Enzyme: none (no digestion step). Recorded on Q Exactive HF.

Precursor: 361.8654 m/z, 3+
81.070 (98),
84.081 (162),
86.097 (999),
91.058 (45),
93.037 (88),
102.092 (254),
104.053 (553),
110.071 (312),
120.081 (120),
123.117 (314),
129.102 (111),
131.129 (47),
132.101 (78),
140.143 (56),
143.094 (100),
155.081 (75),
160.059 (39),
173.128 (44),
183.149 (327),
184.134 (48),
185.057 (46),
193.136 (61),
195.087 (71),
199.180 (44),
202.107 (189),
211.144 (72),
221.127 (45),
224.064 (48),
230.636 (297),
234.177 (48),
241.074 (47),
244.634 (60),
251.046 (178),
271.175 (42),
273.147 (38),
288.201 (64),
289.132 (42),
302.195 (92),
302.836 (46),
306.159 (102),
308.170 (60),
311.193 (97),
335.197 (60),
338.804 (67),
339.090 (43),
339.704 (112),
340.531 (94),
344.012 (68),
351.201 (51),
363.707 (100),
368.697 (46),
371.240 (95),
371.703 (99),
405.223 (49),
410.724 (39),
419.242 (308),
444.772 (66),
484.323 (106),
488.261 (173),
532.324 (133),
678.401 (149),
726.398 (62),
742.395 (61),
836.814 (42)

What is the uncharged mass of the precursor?
Neutral mass = 3 × (m/z − 1.00728) = 1082.574 Da.

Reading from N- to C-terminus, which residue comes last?
Leucine or isoleucine [L/I].

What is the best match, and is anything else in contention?
1. M(+15.99)PLGHIMRL - near certain, 98%

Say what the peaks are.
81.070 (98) unassigned,
84.081 (162) unassigned,
86.097 (999) immonium L/I,
91.058 (45) unassigned,
93.037 (88) unassigned,
102.092 (254) unassigned,
104.053 (553) immonium M,
110.071 (312) immonium H,
120.081 (120) unassigned,
123.117 (314) unassigned,
129.102 (111) unassigned,
131.129 (47) unassigned,
132.101 (78) y1+,
140.143 (56) unassigned,
143.094 (100) unassigned,
155.081 (75) unassigned,
160.059 (39) unassigned,
173.128 (44) unassigned,
183.149 (327) unassigned,
184.134 (48) unassigned,
185.057 (46) unassigned,
193.136 (61) unassigned,
195.087 (71) unassigned,
199.180 (44) unassigned,
202.107 (189) unassigned,
211.144 (72) unassigned,
221.127 (45) unassigned,
224.064 (48) unassigned,
230.636 (297) unassigned,
234.177 (48) unassigned,
241.074 (47) unassigned,
244.634 (60) unassigned,
251.046 (178) unassigned,
271.175 (42) y2-NH3+,
273.147 (38) unassigned,
288.201 (64) y2+,
289.132 (42) unassigned,
302.195 (92) unassigned,
302.836 (46) unassigned,
306.159 (102) unassigned,
308.170 (60) LGH internal,
311.193 (97) unassigned,
335.197 (60) y5++,
338.804 (67) unassigned,
339.090 (43) unassigned,
339.704 (112) unassigned,
340.531 (94) precursor-CH4SO+++,
344.012 (68) unassigned,
351.201 (51) b4-CH4SO+,
363.707 (100) y6++,
368.697 (46) unassigned,
371.240 (95) unassigned,
371.703 (99) unassigned,
405.223 (49) PLGH internal,
410.724 (39) unassigned,
419.242 (308) y3+,
444.772 (66) unassigned,
484.323 (106) unassigned,
488.261 (173) b5-CH4SO+,
532.324 (133) y4+,
678.401 (149) unassigned,
726.398 (62) y6+,
742.395 (61) unassigned,
836.814 (42) unassigned

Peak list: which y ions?
y1, y2, y3, y4, y5 and y6.

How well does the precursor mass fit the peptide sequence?
Calculated m/z: 361.8649; error: +1.4 ppm.